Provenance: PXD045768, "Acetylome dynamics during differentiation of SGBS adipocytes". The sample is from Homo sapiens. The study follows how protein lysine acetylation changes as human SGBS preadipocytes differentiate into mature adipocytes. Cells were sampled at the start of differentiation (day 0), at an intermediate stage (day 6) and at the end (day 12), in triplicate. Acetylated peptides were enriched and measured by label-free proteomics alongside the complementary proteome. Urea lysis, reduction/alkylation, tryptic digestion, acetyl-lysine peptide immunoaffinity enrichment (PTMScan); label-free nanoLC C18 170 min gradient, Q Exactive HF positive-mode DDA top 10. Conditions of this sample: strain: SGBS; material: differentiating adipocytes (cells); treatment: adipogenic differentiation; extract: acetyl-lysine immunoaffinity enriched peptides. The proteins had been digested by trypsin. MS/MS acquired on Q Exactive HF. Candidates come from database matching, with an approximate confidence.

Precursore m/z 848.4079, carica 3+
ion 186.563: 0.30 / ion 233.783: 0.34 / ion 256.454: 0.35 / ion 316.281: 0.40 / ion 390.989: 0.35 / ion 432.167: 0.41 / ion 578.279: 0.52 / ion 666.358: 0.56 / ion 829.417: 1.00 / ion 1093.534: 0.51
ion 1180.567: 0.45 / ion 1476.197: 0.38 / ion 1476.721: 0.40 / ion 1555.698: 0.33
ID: NIDHLHVGWYQSTYYGSFVTR
Certainty: tentative, 60%
Other contenders: nothing close
Precursor neutral mass: 2542.202 Da
What each peak is:
ion 186.563: 0.30 (n/a) / ion 233.783: 0.34 (n/a) / ion 256.454: 0.35 (n/a) / ion 316.281: 0.40 (n/a) / ion 390.989: 0.35 (n/a) / ion 432.167: 0.41 (n/a) / ion 578.279: 0.52 (n/a) / ion 666.358: 0.56 (y6) / ion 829.417: 1.00 (b7) / ion 1093.534: 0.51 (y9)
ion 1180.567: 0.45 (y10) / ion 1476.197: 0.38 (n/a) / ion 1476.721: 0.40 (n/a) / ion 1555.698: 0.33 (n/a)